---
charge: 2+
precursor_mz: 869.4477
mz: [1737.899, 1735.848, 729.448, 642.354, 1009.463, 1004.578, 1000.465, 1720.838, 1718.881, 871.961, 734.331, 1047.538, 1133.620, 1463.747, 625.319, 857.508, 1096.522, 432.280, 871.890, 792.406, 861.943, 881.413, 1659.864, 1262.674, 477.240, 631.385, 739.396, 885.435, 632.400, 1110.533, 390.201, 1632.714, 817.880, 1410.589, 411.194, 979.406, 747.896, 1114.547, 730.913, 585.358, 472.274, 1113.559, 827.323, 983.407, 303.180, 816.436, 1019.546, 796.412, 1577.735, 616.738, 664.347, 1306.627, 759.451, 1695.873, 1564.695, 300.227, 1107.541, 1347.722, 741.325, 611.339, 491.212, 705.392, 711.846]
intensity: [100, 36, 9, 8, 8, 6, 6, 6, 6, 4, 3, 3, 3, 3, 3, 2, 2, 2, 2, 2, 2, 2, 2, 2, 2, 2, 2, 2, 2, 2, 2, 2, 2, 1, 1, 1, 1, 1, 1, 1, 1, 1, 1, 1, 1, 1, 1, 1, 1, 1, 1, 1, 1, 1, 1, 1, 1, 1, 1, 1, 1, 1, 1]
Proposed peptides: {"FLESQEFQPSIAK(hib)K": "65%", "FLESQEFQPSIAKK(hib)": "20%"}
Protein: Serine/threonine-protein phosphatase 2A 56 kDa regulatory subunit epsilon isoform (Ppp2r5e, Q61151) | Taxon: Mus musculus | Neutral mass: 1736.881 Da
Interpreted peaks, assuming the first:
432.28  y3
632.40  y5
729.45  y6
857.51  y7
1004.58  y8
1133.62  y9
390.20  b3
477.24  b4
734.33  b6
881.41  b7
1009.46  b8
1306.63  b11
796.41  b13++
1737.90  precursor

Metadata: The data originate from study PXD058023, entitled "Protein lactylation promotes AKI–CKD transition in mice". Taxon: Mus musculus. Recorded for this sample: material: kidney. Cleavage enzyme: trypsin. Spectra from timsTOF Pro. Charge deconvolution was applied to those fragments whose charge was readable.